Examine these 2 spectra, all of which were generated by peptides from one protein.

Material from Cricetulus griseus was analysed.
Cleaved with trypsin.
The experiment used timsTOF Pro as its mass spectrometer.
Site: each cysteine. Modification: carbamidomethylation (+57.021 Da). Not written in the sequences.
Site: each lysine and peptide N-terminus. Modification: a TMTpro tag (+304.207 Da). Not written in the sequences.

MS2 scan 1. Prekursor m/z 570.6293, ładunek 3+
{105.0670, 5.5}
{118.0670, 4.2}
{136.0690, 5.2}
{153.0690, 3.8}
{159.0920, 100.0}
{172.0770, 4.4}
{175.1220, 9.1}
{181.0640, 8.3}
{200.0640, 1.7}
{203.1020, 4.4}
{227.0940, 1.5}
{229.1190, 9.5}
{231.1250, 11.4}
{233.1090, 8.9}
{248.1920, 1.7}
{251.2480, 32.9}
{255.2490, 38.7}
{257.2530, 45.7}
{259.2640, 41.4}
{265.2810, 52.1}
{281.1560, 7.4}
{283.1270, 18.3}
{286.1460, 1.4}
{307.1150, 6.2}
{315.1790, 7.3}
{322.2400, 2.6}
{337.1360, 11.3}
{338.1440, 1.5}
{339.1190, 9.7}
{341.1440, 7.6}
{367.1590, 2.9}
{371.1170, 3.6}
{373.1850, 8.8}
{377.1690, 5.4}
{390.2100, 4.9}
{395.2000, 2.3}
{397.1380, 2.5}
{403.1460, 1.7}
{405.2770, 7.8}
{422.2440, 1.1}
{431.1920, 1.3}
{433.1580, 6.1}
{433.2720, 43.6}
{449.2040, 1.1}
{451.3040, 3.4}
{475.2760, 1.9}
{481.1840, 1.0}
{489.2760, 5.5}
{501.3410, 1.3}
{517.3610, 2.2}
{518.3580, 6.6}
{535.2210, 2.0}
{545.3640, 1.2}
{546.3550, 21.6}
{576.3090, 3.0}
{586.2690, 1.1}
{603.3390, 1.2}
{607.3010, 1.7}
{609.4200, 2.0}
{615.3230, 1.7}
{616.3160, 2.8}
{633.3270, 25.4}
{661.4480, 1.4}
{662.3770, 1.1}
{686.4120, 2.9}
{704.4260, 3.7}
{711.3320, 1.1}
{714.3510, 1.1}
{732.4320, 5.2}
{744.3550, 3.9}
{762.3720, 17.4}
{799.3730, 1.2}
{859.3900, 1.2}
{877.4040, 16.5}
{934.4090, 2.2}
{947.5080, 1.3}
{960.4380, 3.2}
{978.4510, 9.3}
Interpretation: QIWTDEGSVSQR (0.99)
Ions assigned: 159.0920 immonium W, 433.2720 b1, 633.3270 y6, 546.3550 b2, 762.3720 y7, 877.4040 y8, 978.4510 y9, 175.1220 y1, 373.1850 y3-NH3, 405.2770 a1, 518.3580 a2, 489.2760 y4, 732.4320 b3, 390.2100 y3, 744.3550 y7-H2O, 960.4380 y9-H2O, 576.3090 y5, 616.3160 y6-NH3, 615.3230 y6-H2O, 403.1460 TDEG internal, 286.1460 y2-NH3, 859.3900 y8-H2O

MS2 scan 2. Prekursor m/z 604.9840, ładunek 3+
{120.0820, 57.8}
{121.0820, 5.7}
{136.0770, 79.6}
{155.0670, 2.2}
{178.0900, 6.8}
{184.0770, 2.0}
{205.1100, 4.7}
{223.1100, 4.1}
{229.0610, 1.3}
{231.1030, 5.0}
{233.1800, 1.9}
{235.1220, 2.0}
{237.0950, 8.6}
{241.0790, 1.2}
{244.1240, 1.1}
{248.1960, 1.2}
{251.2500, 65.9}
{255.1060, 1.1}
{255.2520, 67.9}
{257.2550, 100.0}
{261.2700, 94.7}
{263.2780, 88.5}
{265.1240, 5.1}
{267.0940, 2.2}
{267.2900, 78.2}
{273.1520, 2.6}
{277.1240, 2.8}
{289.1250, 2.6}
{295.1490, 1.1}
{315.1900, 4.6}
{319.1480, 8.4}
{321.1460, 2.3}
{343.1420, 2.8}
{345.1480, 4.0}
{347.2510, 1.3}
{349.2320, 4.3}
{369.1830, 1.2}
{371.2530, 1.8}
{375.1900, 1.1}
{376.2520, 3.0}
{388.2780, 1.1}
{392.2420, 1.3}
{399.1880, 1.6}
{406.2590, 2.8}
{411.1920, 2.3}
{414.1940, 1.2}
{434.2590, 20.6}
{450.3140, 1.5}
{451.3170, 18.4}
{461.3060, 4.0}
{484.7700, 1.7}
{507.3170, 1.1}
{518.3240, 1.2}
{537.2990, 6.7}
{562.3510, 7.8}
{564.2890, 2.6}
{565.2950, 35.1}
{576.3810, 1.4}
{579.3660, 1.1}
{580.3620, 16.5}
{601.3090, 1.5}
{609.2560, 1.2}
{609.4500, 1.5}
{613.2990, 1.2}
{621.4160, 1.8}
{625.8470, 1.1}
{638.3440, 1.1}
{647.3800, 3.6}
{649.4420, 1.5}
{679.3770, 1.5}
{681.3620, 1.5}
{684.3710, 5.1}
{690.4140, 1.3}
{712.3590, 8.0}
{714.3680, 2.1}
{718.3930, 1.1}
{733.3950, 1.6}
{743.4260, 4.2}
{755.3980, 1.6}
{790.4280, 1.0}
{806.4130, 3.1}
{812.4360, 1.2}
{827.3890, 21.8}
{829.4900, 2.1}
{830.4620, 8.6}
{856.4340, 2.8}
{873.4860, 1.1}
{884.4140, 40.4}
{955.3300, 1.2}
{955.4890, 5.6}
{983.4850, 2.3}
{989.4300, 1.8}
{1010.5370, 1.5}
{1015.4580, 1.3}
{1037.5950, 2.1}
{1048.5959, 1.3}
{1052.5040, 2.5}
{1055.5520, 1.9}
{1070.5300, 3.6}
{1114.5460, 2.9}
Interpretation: EMFDGVSYEK (0.99)
Ions assigned: 136.0770 immonium Y, 120.0820 immonium F, 884.4140 b5, 565.2950 b2, 827.3890 b4, 434.2590 b1, 451.3170 y1, 580.3620 y2, 830.4620 y4, 712.3590 b3, 562.3510 y2-H2O, 537.2990 a2, 955.4890 a6, 684.3710 a3, 743.4260 y3, 1070.5300 b7, 406.2590 a1, 1052.5040 b7-H2O, 983.4850 b6, 484.7700 y6-H2O++, 812.4360 y4-H2O

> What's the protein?
Aminopeptidase (Erap1, A0A9J7FHF3).

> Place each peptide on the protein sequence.
EMFDGVSYEK (432-441), QIWTDEGSVSQR (715-726).

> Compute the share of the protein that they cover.
22 of 941 amino acid residues (2%).